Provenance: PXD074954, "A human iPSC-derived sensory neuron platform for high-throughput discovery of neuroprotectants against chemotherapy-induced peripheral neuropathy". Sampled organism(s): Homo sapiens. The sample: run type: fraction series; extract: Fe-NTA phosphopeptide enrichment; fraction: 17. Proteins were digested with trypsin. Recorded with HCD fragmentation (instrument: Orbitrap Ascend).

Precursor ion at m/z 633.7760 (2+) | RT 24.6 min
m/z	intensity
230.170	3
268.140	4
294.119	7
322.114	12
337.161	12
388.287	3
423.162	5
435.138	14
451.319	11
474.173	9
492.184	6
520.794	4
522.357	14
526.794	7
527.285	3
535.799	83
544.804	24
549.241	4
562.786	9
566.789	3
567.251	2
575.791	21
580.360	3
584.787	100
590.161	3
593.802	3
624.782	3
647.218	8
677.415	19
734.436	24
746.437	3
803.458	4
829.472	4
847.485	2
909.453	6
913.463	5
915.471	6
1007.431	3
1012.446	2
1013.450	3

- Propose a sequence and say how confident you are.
  (ac)-S(ph)RS(ph)PDAK(tmtpro)
ID confidence: firm, 99%
Runners-up: none

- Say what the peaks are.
  268.14 [b2-H3PO4]; 435.14 [b3-H3PO4]; 451.32 [y1]; 522.36 [y2]; 584.79 [precursor-H3PO4++]; 624.78 [precursor-H2O++]; 647.22 [b5-H3PO4]; 734.44 [y4]; 803.46 [y5-H3PO4]

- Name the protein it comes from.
  CCR4-NOT transcription complex subunit 4 (CNOT4, O95628), residues 2 to 8.